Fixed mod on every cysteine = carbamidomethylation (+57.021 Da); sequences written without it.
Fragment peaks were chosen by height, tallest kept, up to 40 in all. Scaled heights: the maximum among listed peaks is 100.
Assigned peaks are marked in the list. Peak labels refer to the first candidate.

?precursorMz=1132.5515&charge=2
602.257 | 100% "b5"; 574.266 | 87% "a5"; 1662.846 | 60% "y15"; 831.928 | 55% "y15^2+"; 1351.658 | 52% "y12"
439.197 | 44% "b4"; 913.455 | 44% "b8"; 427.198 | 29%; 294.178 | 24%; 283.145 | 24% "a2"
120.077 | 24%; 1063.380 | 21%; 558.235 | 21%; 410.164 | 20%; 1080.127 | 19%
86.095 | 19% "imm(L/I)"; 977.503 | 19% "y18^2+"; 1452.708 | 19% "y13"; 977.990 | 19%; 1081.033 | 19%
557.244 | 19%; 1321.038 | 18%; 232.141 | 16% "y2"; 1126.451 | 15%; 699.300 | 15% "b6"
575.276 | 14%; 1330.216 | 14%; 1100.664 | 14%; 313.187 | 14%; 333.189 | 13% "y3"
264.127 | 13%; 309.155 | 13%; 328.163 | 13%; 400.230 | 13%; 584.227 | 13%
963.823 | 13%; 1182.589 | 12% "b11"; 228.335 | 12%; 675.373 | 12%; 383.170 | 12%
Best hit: FYAGYPITPATNVMEYLTGR, probability 90%
Modified residues: none | Monoisotopic mass: 2263.0983 Da | Precursor error: -4.4 ppm | Matched intensity: 58% | Bond coverage: 9 of 19 | Source protein: 2-oxoglutarate synthase subunit KorA (korA, I3R2X3) | Residues: 218-237

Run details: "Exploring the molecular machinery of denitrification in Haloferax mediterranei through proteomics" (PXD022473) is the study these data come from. The analysed material came from Haloferax mediterranei ATCC 33500. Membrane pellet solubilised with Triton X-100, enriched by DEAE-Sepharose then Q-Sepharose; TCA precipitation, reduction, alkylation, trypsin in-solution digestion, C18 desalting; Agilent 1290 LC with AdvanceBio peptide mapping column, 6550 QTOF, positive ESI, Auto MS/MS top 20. Recorded for this sample: strain: R-4 (ATCC 33500); material: membrane fraction (detergent micelles); genotype: wild type; treatment: anaerobic with 50 mM nitrate (denitrifying); time: 6 days anaerobic incubation; medium: 20% salt water with 0.5% yeast extract; extract: Triton X-100 solubilised membrane proteins; method: reversed-phase peptide LC, positive ESI QTOF, Auto MS/MS. Proteolysis: trypsin. The experiment used CID for fragmentation.